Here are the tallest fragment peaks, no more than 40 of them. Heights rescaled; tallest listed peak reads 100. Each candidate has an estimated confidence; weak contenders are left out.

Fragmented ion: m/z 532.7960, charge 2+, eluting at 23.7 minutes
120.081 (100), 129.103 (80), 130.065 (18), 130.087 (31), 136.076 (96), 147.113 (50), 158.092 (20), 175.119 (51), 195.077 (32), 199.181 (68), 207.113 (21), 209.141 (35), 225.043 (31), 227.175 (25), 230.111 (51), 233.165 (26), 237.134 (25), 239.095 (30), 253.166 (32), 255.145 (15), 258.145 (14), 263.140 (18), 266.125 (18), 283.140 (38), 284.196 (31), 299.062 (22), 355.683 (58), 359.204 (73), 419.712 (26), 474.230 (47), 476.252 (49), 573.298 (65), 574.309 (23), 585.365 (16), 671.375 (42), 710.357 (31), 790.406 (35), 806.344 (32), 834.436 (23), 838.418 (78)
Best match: ILGAHVDSPR
Assignment confidence: firm, 99%
Molecular formula: C46H77N15O14
Monoisotopic mass: 1063.5774 Da
Precursor mass error: +0.0 ppm
Explained intensity: 45%
Backbone bonds with an ion: 8 of 9
Neutral mass: 1063.577 Da
Peaks accounted for: 175.119 -> y1, 359.204 -> y3, 474.230 -> y4, 573.298 -> y5, 710.357 -> y6, 355.683 -> y6++, 838.418 -> y8, 419.712 -> y8++, 476.252 -> y9++, 227.175 -> b2, 284.196 -> b3, 158.092 -> y1-NH3, 255.145 -> y2-NH3, 199.181 -> a2, 209.141 -> internal HV-CO, 237.134 -> internal HV, 266.125 -> internal GAH

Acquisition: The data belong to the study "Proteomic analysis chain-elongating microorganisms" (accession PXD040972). Conditions of this sample: organism: Clostridium kluyveri-dominated enrichment culture; material: cell pellet; medium: mineral medium. Digestion enzyme: trypsin. Recorded with HCD fragmentation (instrument: Q Exactive).